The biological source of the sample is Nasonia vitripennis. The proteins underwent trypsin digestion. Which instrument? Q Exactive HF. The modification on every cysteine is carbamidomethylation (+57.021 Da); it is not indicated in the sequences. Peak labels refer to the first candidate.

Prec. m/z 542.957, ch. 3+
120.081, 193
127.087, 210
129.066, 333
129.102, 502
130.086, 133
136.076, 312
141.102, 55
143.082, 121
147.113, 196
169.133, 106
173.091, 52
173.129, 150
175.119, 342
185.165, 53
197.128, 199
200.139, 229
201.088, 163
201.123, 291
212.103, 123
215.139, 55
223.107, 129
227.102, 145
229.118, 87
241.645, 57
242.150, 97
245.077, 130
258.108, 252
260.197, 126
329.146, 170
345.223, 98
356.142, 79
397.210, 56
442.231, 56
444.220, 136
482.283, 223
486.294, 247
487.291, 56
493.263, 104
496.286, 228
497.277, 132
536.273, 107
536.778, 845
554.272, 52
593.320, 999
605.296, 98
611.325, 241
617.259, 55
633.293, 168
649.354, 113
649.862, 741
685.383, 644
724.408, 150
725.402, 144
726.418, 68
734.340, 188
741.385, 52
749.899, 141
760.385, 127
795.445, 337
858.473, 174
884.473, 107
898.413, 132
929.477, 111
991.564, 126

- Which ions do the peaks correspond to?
  129.066 -> b_2, 175.119 -> y_1, 258.108 -> b_3, 329.146 -> b_4, 442.231 -> b_5, 444.220 -> y_4, 493.263 -> y_9++, 536.778 -> y_10++, 593.320 -> y_11++, 649.862 -> y_12++, 685.383 -> y_13++, 741.385 -> y_14-NH3++, 749.899 -> y_14++

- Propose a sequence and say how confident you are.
    GAEALLSNTGLRPGDR - confident
Another precursor seems to contribute: SYKPEEIQYPELK, charge 3, m/z 541.95; its peaks: 147.113 -> y_1, 260.197 -> y_2, 486.294 -> y_4, 605.296 -> b_5, 649.354 -> y_5, 734.340 -> b_6